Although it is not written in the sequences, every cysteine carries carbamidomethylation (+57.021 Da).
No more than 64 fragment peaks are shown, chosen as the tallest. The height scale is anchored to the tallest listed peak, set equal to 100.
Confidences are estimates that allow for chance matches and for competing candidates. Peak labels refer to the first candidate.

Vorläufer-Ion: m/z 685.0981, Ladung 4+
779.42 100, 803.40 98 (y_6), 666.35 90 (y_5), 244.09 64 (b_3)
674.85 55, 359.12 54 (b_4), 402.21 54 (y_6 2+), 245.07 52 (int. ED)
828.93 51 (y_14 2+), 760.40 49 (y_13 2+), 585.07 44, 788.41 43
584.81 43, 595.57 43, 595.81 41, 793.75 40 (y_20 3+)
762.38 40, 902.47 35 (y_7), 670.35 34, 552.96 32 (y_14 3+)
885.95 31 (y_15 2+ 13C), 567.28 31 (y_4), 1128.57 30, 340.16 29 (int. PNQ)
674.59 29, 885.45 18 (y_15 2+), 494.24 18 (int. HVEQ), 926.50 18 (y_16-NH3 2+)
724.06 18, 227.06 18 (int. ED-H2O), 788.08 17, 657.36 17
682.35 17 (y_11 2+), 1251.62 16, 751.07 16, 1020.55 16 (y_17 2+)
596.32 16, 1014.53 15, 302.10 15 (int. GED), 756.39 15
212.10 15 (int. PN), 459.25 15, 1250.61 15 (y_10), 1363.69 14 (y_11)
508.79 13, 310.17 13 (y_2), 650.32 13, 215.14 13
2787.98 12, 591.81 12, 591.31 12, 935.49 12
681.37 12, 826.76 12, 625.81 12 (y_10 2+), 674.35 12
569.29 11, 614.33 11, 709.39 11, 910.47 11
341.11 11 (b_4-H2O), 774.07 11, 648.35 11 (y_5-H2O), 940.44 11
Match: GGEDPNQK(carb)VIHGVINSFVHVEQYK
Match probability: 75%
Could also be: (carb)-GGEDPNQKVIHGVINSFVHVEQYK, 25%
Measured neutral mass: 2736.363 Da

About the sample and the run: Sample from Homo sapiens. The sample: strain: LoVo. The digesting enzyme was trypsin. The method of fragmentation was HCD.